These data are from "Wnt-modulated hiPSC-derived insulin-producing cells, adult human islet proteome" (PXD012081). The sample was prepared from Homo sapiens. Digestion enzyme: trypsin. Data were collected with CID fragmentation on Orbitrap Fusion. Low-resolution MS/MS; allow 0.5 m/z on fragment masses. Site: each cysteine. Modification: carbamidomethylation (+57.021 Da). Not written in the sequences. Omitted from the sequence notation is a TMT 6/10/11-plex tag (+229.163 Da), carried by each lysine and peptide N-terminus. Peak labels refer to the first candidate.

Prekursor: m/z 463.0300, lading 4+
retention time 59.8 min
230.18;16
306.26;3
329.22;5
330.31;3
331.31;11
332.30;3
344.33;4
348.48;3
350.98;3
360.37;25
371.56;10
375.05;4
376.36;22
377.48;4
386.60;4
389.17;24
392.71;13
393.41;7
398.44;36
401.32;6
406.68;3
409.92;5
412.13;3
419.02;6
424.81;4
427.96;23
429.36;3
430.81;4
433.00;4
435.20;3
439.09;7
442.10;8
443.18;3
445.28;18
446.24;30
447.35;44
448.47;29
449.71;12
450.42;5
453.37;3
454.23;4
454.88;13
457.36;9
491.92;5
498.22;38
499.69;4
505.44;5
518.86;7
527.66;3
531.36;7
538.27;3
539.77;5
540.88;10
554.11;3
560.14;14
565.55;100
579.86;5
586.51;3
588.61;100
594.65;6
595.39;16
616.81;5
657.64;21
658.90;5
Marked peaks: y1 +K = 376.36, y2 +A = 447.35, y4 +PL = 657.64, b3 +FAG = 505.44, b4 2+ +R = 331.31, b8 3+ = 398.44
Sequence: FAGRNFRNPLAK
ID confidence: 99%
Modifications: only the fixed ones; Chemical formula: C79[13C]8H139N23[15N]2O19; Monoisotopic mass: 1848.0888 Da; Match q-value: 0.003; Taxon: Homo sapiens